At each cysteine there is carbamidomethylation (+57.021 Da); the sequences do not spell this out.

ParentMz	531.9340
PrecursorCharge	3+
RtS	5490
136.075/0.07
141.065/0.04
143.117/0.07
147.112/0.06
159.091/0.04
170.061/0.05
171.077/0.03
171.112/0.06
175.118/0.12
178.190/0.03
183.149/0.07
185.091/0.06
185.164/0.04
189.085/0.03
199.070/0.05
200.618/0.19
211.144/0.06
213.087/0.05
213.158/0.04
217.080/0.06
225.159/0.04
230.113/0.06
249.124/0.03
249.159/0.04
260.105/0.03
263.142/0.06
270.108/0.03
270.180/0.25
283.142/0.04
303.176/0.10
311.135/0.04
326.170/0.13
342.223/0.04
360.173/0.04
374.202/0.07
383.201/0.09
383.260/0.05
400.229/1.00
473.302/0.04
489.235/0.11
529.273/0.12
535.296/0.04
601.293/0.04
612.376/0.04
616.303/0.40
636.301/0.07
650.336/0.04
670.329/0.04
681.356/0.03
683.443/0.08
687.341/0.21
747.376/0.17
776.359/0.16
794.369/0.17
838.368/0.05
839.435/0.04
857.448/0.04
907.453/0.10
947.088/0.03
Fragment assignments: 175.118 y1+, 303.176 y3+, 400.229 y4+, 200.618 y4++, 529.273 y5+, 616.303 y6+, 687.341 y7+, 857.448 y9+, 213.087 b2+, 326.170 b3+, 489.235 b4+, 636.301 b5+, 794.369 b7+, 907.453 b8+, 383.201 y4-NH3+, 839.435 y9-H2O+, 776.359 b7-H2O+, 185.091 a2+, 143.117 int GL-CO, 171.112 int GL, 183.149 int PI-CO, 189.085 int SE-CO, 199.070 int SE-H2O, 211.144 int PI, 217.080 int SE, 249.124 int FT, 136.075 Imm-Y
Call: DPIYFTGLASEPGAR
How sure: near certain, 99%
Modifications: none | Precursor mass error: -2.1 ppm | Bond coverage: 12 of 14 | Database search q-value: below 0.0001 | Source protein: Sortilin (SORT1, Q99523) | Position in protein: 565-579 | Protein's organism: Homo sapiens | Order not fixed by the main ion series: D1-P2, G13-A14

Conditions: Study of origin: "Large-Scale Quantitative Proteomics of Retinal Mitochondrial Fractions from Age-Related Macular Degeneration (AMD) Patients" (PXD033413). Organism of origin: Homo sapiens. Recorded for this sample: material: retinal pigment epithelium, organelle-enriched fraction; clinical group: no AMD (Minnesota Grading System stage 1). Digestion: trypsin. Source instrument: Orbitrap Fusion Lumos.